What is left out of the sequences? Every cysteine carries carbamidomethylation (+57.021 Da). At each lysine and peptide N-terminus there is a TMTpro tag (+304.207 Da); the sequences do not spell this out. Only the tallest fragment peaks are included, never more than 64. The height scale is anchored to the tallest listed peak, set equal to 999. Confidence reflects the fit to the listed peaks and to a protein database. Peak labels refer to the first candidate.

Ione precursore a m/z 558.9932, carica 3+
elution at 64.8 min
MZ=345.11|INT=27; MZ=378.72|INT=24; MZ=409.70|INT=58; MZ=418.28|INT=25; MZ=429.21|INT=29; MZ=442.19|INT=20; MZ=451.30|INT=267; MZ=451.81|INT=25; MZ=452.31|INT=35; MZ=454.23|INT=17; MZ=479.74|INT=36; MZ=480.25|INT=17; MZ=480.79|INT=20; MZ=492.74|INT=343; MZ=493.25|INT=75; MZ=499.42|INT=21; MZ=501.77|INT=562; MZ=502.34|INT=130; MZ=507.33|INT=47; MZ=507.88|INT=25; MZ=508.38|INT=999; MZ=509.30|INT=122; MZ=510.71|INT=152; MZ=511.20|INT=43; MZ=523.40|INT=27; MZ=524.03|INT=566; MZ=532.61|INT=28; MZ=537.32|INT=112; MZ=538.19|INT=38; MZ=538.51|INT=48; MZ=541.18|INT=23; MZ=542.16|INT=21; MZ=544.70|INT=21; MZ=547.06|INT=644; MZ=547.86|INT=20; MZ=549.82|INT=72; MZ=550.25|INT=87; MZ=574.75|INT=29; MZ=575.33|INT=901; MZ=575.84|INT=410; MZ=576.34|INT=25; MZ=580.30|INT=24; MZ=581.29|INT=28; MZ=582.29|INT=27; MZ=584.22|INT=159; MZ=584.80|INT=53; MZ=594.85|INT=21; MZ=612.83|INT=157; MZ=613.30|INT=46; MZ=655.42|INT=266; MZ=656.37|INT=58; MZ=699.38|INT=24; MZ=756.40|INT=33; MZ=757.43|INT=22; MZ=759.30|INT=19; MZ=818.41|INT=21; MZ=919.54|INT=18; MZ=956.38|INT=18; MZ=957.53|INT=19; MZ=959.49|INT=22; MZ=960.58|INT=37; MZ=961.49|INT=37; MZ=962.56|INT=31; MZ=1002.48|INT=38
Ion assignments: y1 451.30, y6++ 479.74, b7-H2O++ 501.77, y2 508.38, y2 isotope 509.30, b7++ 510.71, b8-H2O++ 575.33, b8++ 584.22, b9++ 612.83, y3 655.42, y3 isotope 656.37, b4-H2O 699.38, y4 756.40, b5 818.41, b6 919.54
Likeliest peptide: GNQLTTTFGK (0.99)
Modifications: only the fixed ones; Formula: C62[13C]14H125N15[15N]4O22; Error: -1.2 ppm; Backbone bonds with an ion: 6 of 9; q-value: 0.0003; Order not shown by the fragments: G1-L4

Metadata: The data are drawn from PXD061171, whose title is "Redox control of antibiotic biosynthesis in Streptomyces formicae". Taxon: Streptomyces formicae. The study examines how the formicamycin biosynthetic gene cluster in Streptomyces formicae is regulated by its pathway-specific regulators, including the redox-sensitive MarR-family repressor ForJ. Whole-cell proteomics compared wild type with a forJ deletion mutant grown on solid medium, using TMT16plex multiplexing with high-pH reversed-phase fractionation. Sample conditions: material: whole-cell biomass; medium: SFM agar; time: 5 days growth. enzyme=trypsin. Which instrument and fragmentation? Orbitrap Eclipse and CID. Fragment tolerance: 0.5 m/z.